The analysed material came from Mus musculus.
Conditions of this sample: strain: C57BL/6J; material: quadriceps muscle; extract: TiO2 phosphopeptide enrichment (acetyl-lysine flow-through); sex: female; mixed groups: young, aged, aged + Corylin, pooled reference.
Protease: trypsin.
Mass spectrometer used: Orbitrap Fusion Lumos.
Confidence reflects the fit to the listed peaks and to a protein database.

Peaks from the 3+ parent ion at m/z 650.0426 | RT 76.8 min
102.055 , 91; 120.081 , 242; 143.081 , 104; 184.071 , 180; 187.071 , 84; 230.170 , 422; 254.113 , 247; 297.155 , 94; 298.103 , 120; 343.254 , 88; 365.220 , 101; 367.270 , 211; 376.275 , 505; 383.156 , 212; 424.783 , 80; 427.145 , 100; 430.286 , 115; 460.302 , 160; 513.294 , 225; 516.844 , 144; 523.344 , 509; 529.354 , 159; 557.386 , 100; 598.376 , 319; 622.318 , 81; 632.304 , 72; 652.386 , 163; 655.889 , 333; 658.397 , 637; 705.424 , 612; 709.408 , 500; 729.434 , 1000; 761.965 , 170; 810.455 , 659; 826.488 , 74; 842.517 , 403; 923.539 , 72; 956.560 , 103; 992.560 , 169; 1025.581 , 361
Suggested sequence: [+229.1629]-LSVEALNS[-18.0106]LTGEFK[+229.1629]
Match probability: 90%
Modified residues: a TMT 6/10/11-plex tag on the N-terminus, dehydration on S8 and a TMT 6/10/11-plex tag on K14
Chemical formula: C83[13C]8H148N18[15N]2O26
Calculated monoisotopic mass: 1947.1083 Da
Mass error: -1.2 ppm
Backbone bonds with an ion: 13 of 13
Stretches of unproven order: none
Peaks accounted for: 729.434 (b5+); 810.455 (y5+); 658.397 (b4+); 523.344 (y2+); 376.275 (y1+); 709.408 (y4+); 230.170 (tag ion); 842.517 (b6+); 1025.581 (b8+); 120.081 (imm. F); 184.071 (int(NS[-18.0106])); 992.560 (y7+); 652.386 (y3+); 529.354 (b3+); 430.286 (b2+); 956.560 (b7+); 297.155 (int(LNS[-18.0106])); 102.055 (imm. E); 343.254 (b1+); 187.071 (int(GE)); 923.539 (y6+)